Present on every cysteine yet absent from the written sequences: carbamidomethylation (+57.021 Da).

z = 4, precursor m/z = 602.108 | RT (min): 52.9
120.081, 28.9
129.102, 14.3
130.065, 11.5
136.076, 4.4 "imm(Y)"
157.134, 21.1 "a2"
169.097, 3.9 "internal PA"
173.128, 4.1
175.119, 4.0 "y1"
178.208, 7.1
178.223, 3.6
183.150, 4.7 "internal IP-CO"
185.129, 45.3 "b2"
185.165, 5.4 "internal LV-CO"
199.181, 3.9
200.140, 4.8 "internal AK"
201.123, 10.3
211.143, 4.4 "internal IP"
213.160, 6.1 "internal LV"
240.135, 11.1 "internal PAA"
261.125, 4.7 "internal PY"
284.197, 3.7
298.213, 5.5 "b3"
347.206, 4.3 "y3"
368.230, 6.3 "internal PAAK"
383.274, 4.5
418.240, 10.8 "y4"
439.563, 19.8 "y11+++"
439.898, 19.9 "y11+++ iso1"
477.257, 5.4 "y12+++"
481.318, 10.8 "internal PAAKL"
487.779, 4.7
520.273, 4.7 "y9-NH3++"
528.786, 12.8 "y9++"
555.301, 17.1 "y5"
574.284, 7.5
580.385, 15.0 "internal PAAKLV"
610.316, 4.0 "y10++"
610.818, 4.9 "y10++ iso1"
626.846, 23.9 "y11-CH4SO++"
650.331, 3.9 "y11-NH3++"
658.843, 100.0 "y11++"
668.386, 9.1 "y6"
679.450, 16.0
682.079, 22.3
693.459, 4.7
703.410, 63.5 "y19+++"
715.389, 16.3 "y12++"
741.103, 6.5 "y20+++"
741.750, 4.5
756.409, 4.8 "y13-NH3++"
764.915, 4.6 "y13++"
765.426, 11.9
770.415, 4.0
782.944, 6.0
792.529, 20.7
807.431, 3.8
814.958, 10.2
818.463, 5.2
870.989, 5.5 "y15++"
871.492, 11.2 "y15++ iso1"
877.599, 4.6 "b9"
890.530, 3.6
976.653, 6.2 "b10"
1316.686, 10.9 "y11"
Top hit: LAIPAAKLVVLPYQM[Oxidation]LLHAATR 99%
Chemical formula: C112H189N29O27S | Share of listed intensity explained: 71% | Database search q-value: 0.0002 | Residues whose order the peaks leave open: L1-A2, P4-K7, L8-V9, Q14-L16, A20-T21

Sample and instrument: The mass spectrometer used was Orbitrap Fusion ETD, with HCD as the fragmentation method. These are synthetic peptides, not a digest.